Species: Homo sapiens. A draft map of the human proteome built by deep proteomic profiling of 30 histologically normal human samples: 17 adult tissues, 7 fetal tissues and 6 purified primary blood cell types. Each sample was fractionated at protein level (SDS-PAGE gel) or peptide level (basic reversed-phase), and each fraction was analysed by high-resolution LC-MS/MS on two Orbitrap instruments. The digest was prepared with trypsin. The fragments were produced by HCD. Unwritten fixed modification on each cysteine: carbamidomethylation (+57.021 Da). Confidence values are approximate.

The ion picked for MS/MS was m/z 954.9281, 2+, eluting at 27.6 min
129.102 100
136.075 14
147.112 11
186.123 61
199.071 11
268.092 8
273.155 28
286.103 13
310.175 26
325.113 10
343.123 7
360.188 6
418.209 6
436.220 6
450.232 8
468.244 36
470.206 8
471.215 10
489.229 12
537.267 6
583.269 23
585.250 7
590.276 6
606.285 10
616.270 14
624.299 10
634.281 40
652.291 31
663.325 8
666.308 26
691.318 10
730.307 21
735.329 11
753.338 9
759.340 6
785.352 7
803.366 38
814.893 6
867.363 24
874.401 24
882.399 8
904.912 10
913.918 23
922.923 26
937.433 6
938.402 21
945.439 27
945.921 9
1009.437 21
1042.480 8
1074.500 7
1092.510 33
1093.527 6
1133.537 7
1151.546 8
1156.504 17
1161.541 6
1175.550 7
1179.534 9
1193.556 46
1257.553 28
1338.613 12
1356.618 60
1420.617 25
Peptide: ESSGKYTFAAHM(+15.99)DGTYK 0.99
Error: +3.0 ppm; Matched intensity: 83%; Bond coverage: 12 of 16; From protein: Transmembrane emp24 domain-containing protein 2 (TMED2, Q15363); Position in protein: 75-91; Species: Homo sapiens; Observed mass: 1907.842 Da; Order not shown by the fragments: E1-S3, G4-K5, G14-T15
Marked peaks: 129.102 is y1-H2O; 136.075 is Imm-Y; 147.112 is y1; 186.123 is int(GK); 199.071 is b2-H2O; 273.155 is int(SGK); 286.103 is b3-H2O; 310.175 is y2; 343.123 is b4-H2O; 360.188 is int(SSGK); 436.220 is int(SGKY); 450.232 is y4-H2O; 468.244 is y4; 471.215 is b5-H2O; 489.229 is b5; 583.269 is y5; 590.276 is b11++; 624.299 is a6; 634.281 is b6-H2O; 652.291 is b6; 666.308 is y6-CH4SO; 730.307 is y6; 735.329 is b7-H2O; 753.338 is b7; 803.366 is y14++; 867.363 is y7; 874.401 is y8-CH4SO; 882.399 is b8-H2O; 922.923 is precursor-CH4SO++; 938.402 is y8; 945.439 is y9-CH4SO; 945.921 is precursor-H2O++; 1009.437 is y9; 1042.480 is b10; 1092.510 is y10-CH4SO; 1151.546 is a11; 1156.504 is y10; 1179.534 is b11; 1193.556 is y11-CH4SO; 1257.553 is y11; 1356.618 is y12-CH4SO; 1420.617 is y12